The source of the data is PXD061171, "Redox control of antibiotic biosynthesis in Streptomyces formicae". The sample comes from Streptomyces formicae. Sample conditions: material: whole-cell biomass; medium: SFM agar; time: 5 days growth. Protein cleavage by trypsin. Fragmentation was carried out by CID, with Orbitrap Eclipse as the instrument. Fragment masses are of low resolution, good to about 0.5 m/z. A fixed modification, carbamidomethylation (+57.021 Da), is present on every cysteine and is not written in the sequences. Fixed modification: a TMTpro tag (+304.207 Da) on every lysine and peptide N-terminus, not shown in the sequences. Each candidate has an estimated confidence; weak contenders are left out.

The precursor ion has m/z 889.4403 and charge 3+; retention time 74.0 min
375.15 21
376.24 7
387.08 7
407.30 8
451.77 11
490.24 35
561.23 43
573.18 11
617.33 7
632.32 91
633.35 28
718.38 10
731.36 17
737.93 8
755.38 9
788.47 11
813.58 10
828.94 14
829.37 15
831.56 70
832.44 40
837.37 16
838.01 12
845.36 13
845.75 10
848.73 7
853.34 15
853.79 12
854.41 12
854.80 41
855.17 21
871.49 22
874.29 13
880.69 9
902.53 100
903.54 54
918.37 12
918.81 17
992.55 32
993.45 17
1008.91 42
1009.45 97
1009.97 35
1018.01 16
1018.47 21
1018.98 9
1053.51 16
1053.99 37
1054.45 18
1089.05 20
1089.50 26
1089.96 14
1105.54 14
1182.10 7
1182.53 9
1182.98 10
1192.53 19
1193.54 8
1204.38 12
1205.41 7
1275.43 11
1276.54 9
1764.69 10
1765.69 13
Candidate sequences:
1) AVAATIAPCEGESLCTVAADAER, 99%
Mods: only the fixed ones | Formula: C104[13C]7H185N29[15N]2O40S2 | Calculated mass: 2665.3012 Da | Precursor error: -0.8 ppm | Explained intensity: 61% | Cleavages seen: 15 of 22 | Source protein: Acylhydrolase (KY5_6656c, A0A291QJN2) | Protein positions: 505-527 | Organism: Streptomyces formicae | Measured neutral mass: 2665.299 Da | Order taken from the database: V2-A4, P8-E12, E22-R23
Peak annotations:
375.15 21 y3
376.24 7 b1
387.08 7 none
407.30 8 none
451.77 11 b7(2+)
490.24 35 y4
561.23 43 y5
573.18 11 none
617.33 7 b4
632.32 91 y6
633.35 28 y6 iso1
718.38 10 b5
731.36 17 y7
737.93 8 b12(2+)
755.38 9 none
788.47 11 none
813.58 10 b6-18
828.94 14 b14-18(2+)
829.37 15 none
831.56 70 b6
832.44 40 y8
837.37 16 none
838.01 12 b14(2+)
845.36 13 none
845.75 10 none
848.73 7 none
853.34 15 none
853.79 12 none
854.41 12 none
854.80 41 none
855.17 21 none
871.49 22 none
874.29 13 none
880.69 9 none
902.53 100 b7
903.54 54 b7 iso1
918.37 12 none
918.81 17 y17(2+)
992.55 32 y9
993.45 17 y9 iso1
1008.91 42 b17-18(2+)
1009.45 97 none
1009.97 35 none
1018.01 16 none
1018.47 21 b17(2+)
1018.98 9 none
1053.51 16 none
1053.99 37 b18(2+)
1054.45 18 none
1089.05 20 none
1089.50 26 b19(2+)
1089.96 14 none
1105.54 14 y10
1182.10 7 none
1182.53 9 b21(2+)
1182.98 10 none
1192.53 19 y11
1193.54 8 y11 iso1
1204.38 12 none
1205.41 7 none
1275.43 11 none
1276.54 9 none
1764.69 10 y16
1765.69 13 y16 iso1